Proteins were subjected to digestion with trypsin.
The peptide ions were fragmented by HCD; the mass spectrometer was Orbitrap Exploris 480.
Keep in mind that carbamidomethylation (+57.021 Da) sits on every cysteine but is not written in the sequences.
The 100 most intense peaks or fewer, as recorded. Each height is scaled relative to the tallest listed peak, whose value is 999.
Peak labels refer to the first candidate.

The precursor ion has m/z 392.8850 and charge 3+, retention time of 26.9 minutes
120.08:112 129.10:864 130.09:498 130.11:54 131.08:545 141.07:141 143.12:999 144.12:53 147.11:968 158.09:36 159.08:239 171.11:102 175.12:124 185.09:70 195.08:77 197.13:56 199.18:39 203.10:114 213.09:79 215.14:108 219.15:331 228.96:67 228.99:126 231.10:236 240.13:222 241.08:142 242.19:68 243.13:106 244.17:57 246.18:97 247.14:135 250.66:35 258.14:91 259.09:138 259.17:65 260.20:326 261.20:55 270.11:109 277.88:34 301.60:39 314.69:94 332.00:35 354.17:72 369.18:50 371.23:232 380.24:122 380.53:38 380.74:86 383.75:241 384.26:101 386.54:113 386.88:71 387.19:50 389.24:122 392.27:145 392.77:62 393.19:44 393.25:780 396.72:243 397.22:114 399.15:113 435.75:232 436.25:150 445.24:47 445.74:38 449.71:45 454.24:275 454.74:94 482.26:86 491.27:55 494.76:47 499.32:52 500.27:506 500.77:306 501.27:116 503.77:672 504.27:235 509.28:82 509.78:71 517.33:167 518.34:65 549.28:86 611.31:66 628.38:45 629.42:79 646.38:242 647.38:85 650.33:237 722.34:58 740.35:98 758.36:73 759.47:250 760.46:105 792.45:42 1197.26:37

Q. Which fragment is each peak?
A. 143.12 a2, 503.77 y9 2+, 454.24 y8 2+, 396.72 y7 2+, 650.33 y6, 504.27 y9 2+ isotope, 240.13 internal TGV-H2O, 175.12 y1, 397.22 y7 2+ isotope, 171.11 b2, 314.69 b6 2+, 454.74 y8 2+ isotope, 258.14 internal TGV, 549.28 y5, 242.19 a3, 144.12 a2 isotope, 445.24 y8-H2O 2+, 494.76 y9-H2O 2+, 628.38 b6, 792.45 y7, 445.74 y8-H2O 2+ isotope, 158.09 y1-NH3

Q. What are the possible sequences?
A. GIVDK[+14.0157]TGVSMR
Reliability: 90%

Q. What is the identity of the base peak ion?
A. m/z 143.12 is a2: the first 2 residues (GI), charge 1+, minus CO.